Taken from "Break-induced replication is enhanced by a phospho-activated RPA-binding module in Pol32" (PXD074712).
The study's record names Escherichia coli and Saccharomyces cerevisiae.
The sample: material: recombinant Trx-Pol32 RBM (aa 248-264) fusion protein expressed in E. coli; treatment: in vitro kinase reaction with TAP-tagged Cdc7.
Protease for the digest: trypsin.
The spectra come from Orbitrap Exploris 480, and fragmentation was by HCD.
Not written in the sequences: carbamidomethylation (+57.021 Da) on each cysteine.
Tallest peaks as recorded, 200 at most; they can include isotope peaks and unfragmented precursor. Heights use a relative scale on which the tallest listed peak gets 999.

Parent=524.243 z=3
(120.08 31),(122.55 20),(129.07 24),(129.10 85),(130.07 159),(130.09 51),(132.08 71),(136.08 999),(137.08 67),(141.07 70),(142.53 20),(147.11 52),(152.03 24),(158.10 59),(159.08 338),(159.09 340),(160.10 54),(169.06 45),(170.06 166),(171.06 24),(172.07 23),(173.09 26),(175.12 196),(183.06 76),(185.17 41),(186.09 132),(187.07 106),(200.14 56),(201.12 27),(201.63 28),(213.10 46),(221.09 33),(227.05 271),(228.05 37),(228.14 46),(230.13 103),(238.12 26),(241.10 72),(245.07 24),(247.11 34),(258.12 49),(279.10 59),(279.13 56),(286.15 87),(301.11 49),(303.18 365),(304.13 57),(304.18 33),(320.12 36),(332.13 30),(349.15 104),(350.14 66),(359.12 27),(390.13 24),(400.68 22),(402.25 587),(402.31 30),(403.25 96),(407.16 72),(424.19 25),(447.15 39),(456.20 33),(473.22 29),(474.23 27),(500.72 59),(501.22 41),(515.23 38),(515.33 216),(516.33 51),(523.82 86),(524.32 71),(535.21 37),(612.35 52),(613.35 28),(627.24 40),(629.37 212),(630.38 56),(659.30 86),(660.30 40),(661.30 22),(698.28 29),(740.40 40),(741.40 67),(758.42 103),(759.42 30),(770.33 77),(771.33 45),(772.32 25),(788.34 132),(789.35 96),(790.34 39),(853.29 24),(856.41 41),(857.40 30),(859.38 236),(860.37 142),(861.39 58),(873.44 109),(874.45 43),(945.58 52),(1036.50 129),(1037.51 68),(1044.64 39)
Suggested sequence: DAYGQYDENLVQR
Reliability: 99%
Modified residues: none | Molecular formula: C67H99N19O25 | Theoretical neutral mass: 1569.7059 Da | Explained intensity: 54% | Bond coverage: 11 of 12 | Protein match: FKBP-type peptidyl-prolyl cis-trans isomerase SlyD (slyD, P0A9L1) | Position in protein: 66-78 | Organism: Escherichia coli
Annotation: Imm-Y at 136.08, Imm-Y M+1 at 137.08, a2 at 159.08, b2-H2O at 169.06, y1 at 175.12, internal-GQ at 186.09, b2 at 187.07, internal-NL-CO at 200.14, y3++ at 201.63, internal-YG at 221.09, internal-NL at 228.14, internal-YD at 279.10, y2-NH3 at 286.15, y2 at 303.18, y2 M+1 at 304.18, b3-H2O at 332.13, internal-YGQ at 349.15, b3 at 350.14, internal-DEN at 359.12, y3 at 402.25, y3 M+1 at 403.25, b4 at 407.16, y4 at 515.33, y4 M+1 at 516.33, b5 at 535.21, y5-NH3 at 612.35, y5-NH3 M+1 at 613.35, y5 at 629.37, y5 M+1 at 630.38, b6 at 698.28, y6-H2O at 740.40, y6 at 758.42, y6 M+1 at 759.42, y7-NH3 at 856.41, y7 at 873.44, y7 M+1 at 874.45, y8 at 1036.50, y8 M+1 at 1037.51